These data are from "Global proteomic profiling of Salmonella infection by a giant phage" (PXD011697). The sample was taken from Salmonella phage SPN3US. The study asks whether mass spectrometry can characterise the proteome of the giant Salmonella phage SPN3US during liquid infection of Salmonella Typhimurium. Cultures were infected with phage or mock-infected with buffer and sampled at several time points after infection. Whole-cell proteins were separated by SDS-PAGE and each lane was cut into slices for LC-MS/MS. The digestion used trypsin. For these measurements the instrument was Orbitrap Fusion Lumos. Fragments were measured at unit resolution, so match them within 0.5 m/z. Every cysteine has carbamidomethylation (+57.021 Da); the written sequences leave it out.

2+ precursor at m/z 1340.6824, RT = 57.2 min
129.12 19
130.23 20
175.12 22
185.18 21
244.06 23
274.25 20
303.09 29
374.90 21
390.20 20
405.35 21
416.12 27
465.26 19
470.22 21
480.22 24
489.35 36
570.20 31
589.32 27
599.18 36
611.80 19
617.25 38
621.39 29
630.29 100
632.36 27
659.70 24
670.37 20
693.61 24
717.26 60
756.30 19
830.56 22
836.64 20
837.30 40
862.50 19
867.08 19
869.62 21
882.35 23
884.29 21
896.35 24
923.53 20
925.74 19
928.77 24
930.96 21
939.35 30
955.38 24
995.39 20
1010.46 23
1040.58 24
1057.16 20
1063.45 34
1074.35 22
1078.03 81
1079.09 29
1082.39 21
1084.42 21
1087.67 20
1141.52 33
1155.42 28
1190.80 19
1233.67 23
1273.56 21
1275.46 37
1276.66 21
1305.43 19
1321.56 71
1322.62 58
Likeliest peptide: GALHTHPLQEAPESATPLLSPQEEK
ID confidence: 99%
Modified residues: none | Formula: C117H186N32O40 | Theoretical neutral mass: 2679.3504 Da | Bond coverage: 9 of 24 | Order not shown by the fragments: G1-T5, P7-Q9, P12-A15, P17-L19, P21-K25
Assigned peaks: b2 or y1-H2O = 129.12; b5 = 480.22; a6 = 589.32; b6-H2O = 599.18; b6 = 617.25; y5 = 630.29; y6 = 717.26; b9 = 955.38; y9 = 1040.58; b10 = 1084.42; y10 = 1141.52; b11 = 1155.42